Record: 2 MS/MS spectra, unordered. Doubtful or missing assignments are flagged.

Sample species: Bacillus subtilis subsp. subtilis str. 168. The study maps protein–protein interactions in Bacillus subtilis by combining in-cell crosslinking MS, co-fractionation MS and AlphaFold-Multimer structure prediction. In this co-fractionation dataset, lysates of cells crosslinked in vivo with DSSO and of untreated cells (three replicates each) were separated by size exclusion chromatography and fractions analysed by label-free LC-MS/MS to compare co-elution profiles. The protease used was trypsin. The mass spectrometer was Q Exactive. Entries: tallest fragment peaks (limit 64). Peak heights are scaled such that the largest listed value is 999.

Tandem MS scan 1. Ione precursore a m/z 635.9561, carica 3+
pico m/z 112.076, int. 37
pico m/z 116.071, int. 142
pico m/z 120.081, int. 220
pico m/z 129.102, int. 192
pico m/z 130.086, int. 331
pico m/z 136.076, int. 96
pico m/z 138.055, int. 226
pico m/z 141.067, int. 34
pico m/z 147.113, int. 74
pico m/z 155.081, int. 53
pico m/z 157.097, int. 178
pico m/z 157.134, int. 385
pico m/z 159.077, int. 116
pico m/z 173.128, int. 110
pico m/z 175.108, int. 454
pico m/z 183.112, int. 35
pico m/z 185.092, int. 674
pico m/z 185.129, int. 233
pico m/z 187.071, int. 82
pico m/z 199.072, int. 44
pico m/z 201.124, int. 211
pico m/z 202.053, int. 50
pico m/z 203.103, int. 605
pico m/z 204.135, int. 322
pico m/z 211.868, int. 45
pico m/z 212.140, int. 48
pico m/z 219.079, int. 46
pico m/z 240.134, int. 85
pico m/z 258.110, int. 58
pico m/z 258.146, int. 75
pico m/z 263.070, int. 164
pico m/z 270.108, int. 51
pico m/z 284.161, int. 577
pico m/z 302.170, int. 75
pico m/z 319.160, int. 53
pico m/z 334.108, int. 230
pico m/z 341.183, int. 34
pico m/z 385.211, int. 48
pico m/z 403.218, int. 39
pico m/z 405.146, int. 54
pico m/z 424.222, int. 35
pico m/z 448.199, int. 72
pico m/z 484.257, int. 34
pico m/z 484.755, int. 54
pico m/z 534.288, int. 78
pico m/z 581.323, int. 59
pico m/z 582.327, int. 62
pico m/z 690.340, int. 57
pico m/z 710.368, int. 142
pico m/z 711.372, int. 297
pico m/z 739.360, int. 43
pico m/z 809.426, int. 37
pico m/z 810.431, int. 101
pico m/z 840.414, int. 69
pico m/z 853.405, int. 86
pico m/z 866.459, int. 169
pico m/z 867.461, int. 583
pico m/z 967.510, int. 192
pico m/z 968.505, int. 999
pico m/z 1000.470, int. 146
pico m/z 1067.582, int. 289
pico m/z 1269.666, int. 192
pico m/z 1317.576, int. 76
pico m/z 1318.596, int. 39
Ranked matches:
- LAM[Oxidation]DAASSE[Methyl]FYNKEDGK (80%)
- LAM[Oxidation]D[Methyl]AASSEFYNKEDGK (5%)
Protein match: Enolase (eno, P37869)
Measured neutral mass: 1904.846 Da
Annotation (top candidate): 120.081 (Imm-F); 129.102 (y1-18); 130.086 (y1-17); 136.076 (Imm-Y); 147.113 (y1); 157.134 (a2); 185.129 (b2); 204.135 (y2); 258.110 (internal DAA); 319.160 (y3); 334.108 (internal AM[Oxidation]D); 405.146 (internal AM[Oxidation]DA); 448.199 (y4); 690.340 (y6); 853.405 (y7); 1000.470 (y8); 1317.576 (y11)

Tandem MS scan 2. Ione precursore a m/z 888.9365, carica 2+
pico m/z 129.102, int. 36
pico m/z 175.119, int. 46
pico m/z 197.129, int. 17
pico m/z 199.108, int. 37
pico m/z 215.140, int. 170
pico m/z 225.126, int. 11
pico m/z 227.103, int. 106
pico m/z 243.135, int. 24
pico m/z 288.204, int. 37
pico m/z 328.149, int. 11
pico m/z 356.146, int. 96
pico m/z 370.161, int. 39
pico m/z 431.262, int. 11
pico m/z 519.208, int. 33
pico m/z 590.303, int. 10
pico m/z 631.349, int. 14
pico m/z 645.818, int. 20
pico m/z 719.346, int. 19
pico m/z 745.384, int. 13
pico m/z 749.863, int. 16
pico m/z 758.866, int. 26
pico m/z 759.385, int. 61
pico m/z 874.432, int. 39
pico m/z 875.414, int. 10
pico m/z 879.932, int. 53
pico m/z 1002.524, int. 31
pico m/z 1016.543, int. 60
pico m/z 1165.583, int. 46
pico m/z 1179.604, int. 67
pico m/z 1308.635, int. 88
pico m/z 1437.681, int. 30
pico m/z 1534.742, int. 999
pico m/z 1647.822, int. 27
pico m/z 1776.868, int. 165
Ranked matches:
- EIPEEYKEQAEE[Methyl]LR (55%)
- EIPEEYK[Methyl]EQAEELR (15%)
- EIPEE[Methyl]YKEQAEELR (10%)
- EIPEEYKE[Methyl]QAEELR (5%)
Protein match: Elongation factor G (fusA, P80868)
Measured neutral mass: 1775.858 Da
Annotation (top candidate): 175.119 (y1); 199.108 (internal PE-28); 215.140 (a2); 225.126 (b2-18); 227.103 (internal PE); 243.135 (b2); 288.204 (y2); 356.146 (internal PEE); 431.262 (y3); 519.208 (internal PEEY); 590.303 (y9^2); 631.349 (y5); 645.818 (y10-18^2); 719.346 (y11^2); 758.866 (y12-18^2); 879.932 (precursor-18^2); 1016.543 (y8); 1179.604 (y9); 1308.635 (y10); 1437.681 (y11); 1534.742 (y12); 1647.822 (y13); 1776.868 (precursor)